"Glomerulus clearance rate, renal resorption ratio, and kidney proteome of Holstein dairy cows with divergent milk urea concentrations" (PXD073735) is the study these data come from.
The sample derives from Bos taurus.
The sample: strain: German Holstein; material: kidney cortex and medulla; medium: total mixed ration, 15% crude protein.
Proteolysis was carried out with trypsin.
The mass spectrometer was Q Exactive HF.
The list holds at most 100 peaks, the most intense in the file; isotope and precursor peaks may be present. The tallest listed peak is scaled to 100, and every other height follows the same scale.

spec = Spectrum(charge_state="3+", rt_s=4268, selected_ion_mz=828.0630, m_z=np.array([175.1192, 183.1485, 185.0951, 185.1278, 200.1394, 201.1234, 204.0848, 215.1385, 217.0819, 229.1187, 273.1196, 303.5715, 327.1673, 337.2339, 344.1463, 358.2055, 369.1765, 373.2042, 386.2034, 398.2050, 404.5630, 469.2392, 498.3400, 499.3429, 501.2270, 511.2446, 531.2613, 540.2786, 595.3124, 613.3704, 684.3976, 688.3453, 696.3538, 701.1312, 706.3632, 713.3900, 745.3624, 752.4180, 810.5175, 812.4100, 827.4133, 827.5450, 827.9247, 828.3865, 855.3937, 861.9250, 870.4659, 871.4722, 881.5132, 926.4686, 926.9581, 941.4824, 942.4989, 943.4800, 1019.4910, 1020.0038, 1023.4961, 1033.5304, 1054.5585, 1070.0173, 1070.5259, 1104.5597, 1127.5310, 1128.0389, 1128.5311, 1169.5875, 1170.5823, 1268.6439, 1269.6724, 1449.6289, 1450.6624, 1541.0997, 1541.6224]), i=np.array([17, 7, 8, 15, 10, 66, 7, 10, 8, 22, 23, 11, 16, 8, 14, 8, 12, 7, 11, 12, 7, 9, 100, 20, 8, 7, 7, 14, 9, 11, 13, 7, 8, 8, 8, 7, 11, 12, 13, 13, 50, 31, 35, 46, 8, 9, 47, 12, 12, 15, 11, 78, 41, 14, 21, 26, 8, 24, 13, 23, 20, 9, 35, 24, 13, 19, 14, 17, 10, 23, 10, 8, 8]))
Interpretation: DLDTGEEVTRDFAYGEADPLIR
P(correct): 99%
Modifications: none
Molecular formula: C107H164N28O40
Calculated monoisotopic mass: 2481.1660 Da
Intensity explained: 42%
Backbone bonds with an ion: 12 of 21
From protein: Tubulin tyrosine ligase like 12 (TTLL12, Q08E58)
Position in protein: 242-263
Organism: Bos taurus
Annotation:
498.3400: y4
201.1234: a2
870.4659: y8
1127.5310: y20(2+)
1033.5304: y9
1128.0389: y20(2+)+i
1070.0173: y19(2+)
1449.6289: b13
229.1187: b2
1019.4910: y18(2+)
499.3429: y4+i
1070.5259: y19(2+)+i
175.1192: y1
926.4686: y16(2+)
344.1463: b3
1128.5311: y20(2+)+2i
812.4100: y14(2+)
684.3976: y6
871.4722: y8+i
613.3704: y5
1104.5597: y10
217.0819: DT internal